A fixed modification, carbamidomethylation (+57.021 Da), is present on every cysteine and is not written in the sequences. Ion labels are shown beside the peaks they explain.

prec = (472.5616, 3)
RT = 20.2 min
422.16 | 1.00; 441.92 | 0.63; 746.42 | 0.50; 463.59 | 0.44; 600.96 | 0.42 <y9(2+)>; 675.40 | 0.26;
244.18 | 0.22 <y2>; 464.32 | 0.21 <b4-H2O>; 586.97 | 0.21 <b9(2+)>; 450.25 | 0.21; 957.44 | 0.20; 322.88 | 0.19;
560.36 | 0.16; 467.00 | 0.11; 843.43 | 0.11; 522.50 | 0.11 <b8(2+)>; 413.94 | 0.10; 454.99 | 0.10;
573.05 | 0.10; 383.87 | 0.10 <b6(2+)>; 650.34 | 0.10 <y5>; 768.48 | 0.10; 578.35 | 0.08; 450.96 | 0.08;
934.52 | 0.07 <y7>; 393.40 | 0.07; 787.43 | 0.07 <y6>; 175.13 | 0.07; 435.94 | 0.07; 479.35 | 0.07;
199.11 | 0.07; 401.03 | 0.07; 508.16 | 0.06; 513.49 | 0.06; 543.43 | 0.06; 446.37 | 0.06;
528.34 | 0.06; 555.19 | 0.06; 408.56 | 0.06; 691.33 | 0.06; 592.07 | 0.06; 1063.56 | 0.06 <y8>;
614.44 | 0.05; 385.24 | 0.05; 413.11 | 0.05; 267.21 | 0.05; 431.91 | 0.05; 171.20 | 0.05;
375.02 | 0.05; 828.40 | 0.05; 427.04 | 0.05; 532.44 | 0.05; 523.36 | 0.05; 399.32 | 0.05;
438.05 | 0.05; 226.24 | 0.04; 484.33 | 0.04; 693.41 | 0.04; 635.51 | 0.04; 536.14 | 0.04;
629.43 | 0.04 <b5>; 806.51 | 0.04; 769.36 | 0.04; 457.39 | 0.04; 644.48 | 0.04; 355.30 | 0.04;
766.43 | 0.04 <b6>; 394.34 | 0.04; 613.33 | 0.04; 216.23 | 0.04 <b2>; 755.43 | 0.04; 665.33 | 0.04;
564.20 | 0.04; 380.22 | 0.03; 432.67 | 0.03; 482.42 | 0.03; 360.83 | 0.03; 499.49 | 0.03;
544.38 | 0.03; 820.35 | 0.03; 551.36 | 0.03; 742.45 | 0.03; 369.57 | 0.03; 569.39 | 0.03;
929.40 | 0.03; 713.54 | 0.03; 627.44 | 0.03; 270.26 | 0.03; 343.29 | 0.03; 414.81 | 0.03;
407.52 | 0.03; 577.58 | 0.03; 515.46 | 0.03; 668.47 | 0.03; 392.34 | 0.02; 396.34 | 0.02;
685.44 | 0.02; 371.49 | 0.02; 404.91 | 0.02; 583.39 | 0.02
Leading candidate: SKHEFHNYEPK
Conf.: 0.99
Elemental formula: C64H90N18O19
Precursor error: +0.0 ppm
Matched intensity: 19%
Bonds covered: 7 of 10
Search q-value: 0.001
Neutral mass: 1414.663 Da
Order not shown by the fragments: S1-K2, N7-Y8, P10-K11

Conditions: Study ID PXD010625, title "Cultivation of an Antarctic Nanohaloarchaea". Sample conditions: run type: fraction series; organism: Candidatus Nanohaloarchaeum antarcticus with Halorubrum lacusprofundi (enrichment co-culture); material: cells (whole cell protein extract); extract: SDS-PAGE gel slice, in-gel trypsin digest; fraction: gel slice below 52 kDa. Cleaved with trypsin. What were the spectra measured on? Orbitrap Fusion Lumos. The fragment scans are low resolution (about ±0.5 m/z).